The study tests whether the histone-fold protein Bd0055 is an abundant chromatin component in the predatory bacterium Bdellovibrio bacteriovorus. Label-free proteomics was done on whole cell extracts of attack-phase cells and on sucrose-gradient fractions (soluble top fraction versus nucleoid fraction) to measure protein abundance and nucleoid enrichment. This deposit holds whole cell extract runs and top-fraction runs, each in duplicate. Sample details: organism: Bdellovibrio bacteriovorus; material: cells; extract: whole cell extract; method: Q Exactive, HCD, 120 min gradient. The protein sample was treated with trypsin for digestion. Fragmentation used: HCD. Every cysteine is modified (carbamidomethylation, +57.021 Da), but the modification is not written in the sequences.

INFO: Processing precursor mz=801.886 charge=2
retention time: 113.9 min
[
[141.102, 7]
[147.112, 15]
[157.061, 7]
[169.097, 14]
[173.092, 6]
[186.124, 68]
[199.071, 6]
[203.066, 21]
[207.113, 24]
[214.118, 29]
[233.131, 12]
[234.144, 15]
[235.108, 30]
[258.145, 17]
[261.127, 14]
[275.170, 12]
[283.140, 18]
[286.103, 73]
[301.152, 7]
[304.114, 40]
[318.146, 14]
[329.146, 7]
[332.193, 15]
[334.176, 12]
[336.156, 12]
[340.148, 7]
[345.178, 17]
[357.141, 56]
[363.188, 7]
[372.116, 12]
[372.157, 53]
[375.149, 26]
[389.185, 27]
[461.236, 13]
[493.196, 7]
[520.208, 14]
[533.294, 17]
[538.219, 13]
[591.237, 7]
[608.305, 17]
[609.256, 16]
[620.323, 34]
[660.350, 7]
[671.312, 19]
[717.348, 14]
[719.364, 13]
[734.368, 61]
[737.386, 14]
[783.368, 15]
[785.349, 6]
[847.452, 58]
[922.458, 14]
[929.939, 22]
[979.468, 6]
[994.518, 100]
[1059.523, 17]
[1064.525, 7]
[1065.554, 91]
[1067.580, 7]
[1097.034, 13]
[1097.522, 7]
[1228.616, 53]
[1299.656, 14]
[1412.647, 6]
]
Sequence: SDTAYAFLNSGLESK (99%)
Modified residues: none
Molecular formula: C70H107N17O26
Calculated mass: 1601.7573 Da
Cleavages seen: 12 of 14
Source protein: Uncharacterized protein (B9G79_17870, A0A1Z3NCW0)
Residues: 430-444
Taxon: Bdellovibrio bacteriovorus
Measured neutral mass: 1601.757 Da
Order not shown by the fragments: S1-D2, G11-L12
What each peak is: 994.518 (y9), 1065.554 (y10), 286.103 (b3-H2O), 734.368 (y7), 847.452 (y8), 357.141 (b4-H2O), 1228.616 (y11), 304.114 (b3), 620.323 (y6), 235.108 (int. AY), 375.149 (b4), 207.113 (int. AY-CO), 203.066 (b2), 258.145 (int. SGL), 533.294 (y5), 345.178 (y3-H2O), 609.256 (b6), 147.112 (y1), 234.144 (y2), 1299.656 (y12), 318.146 (int. TAY-H2O), 520.208 (b5-H2O), 717.348 (y7-NH3), 538.219 (b5), 336.156 (int. TAY), 363.188 (y3), 591.237 (b6-H2O), 173.092 (int. TA)
Likely co-fragmented peptide: NVSFVLDAFSEHHNTVFGEQK [z=3] - 214.118 (b2), 275.170 (y2), 301.152 (b3), 461.236 (y4), 608.305 (y5), 922.458 (y8), 1059.523 (y9), 1412.647 (y12)